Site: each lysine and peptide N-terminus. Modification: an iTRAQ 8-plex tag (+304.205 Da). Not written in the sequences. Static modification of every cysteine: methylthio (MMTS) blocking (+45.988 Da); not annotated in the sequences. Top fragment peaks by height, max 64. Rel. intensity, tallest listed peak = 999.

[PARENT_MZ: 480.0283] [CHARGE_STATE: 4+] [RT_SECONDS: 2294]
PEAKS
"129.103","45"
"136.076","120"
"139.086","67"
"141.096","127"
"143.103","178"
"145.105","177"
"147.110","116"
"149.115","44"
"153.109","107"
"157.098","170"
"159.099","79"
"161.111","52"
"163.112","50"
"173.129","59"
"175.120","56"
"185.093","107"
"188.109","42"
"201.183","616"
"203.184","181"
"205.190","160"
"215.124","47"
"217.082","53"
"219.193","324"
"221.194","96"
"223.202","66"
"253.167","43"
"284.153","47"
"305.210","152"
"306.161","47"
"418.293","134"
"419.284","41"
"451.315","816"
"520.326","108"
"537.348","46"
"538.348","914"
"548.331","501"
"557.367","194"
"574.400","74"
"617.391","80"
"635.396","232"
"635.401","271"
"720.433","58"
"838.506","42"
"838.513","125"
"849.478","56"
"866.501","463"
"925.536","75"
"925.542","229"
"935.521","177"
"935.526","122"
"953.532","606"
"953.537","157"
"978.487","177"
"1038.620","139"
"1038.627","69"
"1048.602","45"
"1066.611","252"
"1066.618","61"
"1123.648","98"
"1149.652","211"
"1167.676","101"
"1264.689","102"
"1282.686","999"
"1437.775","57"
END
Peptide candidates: {"IRYESLTDPSK": "very strong, 99%"}
Elemental formula: C71[13C]14H141N21[15N]2O26; Error: +0.6 ppm; Matched intensity: 51%; Bonds covered: 9 of 10; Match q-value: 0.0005
Peak identities:
y1	451.315
y2	538.348
y3	635.401
b1	418.293
b2	574.400
b4	866.501
b5	953.537
b6	1066.618
b7	1167.676
b8	1282.686
y3-H2O	617.391
b2-NH3	557.367
b3-NH3	720.433
b4-NH3	849.478
b5-H2O	935.526
b6-H2O	1048.602
b7-H2O	1149.652
b8-H2O	1264.689
a4	838.506
a5	925.536
a6	1038.620
int PS-CO	157.098
int PS	185.093
int ES	217.082
immonium Y	136.076
whole tag	305.210

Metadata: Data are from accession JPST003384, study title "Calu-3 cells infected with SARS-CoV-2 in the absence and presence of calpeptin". The sample analysed here came from Homo sapiens. Sample details: strain: Calu-3; material: cells. Digestion protease: trypsin. Source instrument: TripleTOF 5600.